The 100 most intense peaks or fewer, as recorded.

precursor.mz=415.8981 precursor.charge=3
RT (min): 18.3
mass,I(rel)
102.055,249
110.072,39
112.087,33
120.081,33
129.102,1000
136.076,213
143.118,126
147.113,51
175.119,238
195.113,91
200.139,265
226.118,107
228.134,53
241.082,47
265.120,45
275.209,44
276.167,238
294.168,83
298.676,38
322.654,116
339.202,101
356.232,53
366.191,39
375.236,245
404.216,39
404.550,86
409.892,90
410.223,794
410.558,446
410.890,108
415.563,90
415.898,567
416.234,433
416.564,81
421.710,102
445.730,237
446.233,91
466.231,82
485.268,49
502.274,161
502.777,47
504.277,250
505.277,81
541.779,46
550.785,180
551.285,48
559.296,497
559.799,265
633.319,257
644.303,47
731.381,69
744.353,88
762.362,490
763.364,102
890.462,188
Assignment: KNLKEEEVTR [99%]
PTMs: none
Formula: C52H92N16O19
Calculated mass: 1244.6725 Da
Error: +0.0 ppm
Bond coverage: 9 of 9
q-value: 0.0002
Matched peaks: Imm-E (102.055), Imm-R-NH3 (112.087), y1 (175.119), NL-CO internal (200.139), b2-NH3 (226.118), NL internal (228.134), y2 (276.167), b5-NH3^2+ (298.676), b3-NH3 (339.202), b3 (356.232), y3 (375.236), precursor-H2O^3+ (409.892), precursor-NH3^3+ (410.223), precursor-NH3^3+ isotope (410.558), precursor-NH3^3+ 2nd isotope (410.890), precursor^3+ (415.898), precursor^3+ isotope (416.234), precursor^3+ 2nd isotope (416.564), y7^2+ (445.730), y7^2+ isotope (446.233), NLKE internal (485.268), y8^2+ (502.274), y8^2+ isotope (502.777), y4 (504.277), y4 isotope (505.277), y9-NH3^2+ (550.785), y9-NH3^2+ isotope (551.285), y9^2+ (559.296), y9^2+ isotope (559.799), y5 (633.319), y6-H2O (744.353), y6 (762.362), y6 isotope (763.364), y7 (890.462)

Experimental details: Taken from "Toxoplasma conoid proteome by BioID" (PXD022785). In terms of species, the sample is from Toxoplasma gondii RH. The study sought to identify conoid-associated proteins in Toxoplasma gondii tachyzoites by proximity biotinylation (BioID). Three apical bait proteins (SAS6L, RNG2, MORN3) were fused to the biotin ligase BirA*, and streptavidin-enriched proteins were compared with those from the untagged parental line by label-free spectral counting. Recorded for this sample: strain: RH Δku80 TATi; material: tachyzoites; treatment: biotin; dose: 150 µM; time: 24 h; medium: ED1 medium in human foreskin fibroblasts; extract: streptavidin pulldown. The digest was prepared with trypsin. The instrument was Q Exactive.